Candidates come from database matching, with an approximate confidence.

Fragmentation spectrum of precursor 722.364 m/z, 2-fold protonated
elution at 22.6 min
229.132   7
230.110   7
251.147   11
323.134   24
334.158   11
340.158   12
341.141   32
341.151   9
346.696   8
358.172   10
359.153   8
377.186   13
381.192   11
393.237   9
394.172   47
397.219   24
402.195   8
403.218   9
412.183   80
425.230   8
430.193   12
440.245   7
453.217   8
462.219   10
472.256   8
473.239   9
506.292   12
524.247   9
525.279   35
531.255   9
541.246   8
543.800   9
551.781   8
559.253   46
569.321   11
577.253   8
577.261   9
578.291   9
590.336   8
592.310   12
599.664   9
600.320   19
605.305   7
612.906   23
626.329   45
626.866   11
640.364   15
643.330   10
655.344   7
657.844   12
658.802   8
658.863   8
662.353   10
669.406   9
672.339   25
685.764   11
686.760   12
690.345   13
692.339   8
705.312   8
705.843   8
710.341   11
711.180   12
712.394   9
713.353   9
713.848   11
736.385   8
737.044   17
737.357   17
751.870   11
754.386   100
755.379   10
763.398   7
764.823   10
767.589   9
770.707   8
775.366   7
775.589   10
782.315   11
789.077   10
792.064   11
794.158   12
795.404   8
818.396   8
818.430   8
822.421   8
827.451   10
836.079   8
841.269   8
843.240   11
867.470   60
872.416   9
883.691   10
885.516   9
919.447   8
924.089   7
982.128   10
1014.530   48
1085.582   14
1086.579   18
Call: EAGTAFIQTQQLH 0.99
Chemical formula: C63H98N18O21 | Share of listed intensity explained: 48% | Cleavages seen: 8 of 12 | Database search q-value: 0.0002 | Organism: Mus musculus | Order taken from the database: A2-T4, Q11-H13
Peak labels: 230.11 = a3 | 340.16 = int. QTQ-18 | 341.14 = b4-18 | 358.17 = int. QTQ | 359.15 = b4 | 397.22 = y3 | 402.20 = a5 | 412.18 = b5-18 | 425.23 = y7-18(2+) | 430.19 = b5 | 525.28 = y4 | 559.25 = b6-18 | 577.26 = b6 | 626.33 = y5 | 657.84 = y12(2+) | 662.35 = a7 | 672.34 = b7-18 | 690.35 = b7 | 713.35 = prec-18(2+) | 713.85 = prec-17(2+) | 736.39 = y6-18 | 737.36 = y6-17 | 754.39 = y6 | 818.40 = b8 | 867.47 = y7 | 919.45 = b9 | 1014.53 = y8 | 1085.58 = y9 | 1086.58 = y9 M+1

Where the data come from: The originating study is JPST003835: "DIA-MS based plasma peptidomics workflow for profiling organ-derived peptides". Species: Mus musculus. Sample conditions: material: cerebellum; extract: endogenous peptide extract. Data were acquired on peptides that had not been treated with a protease. The instrument used was timsTOF HT.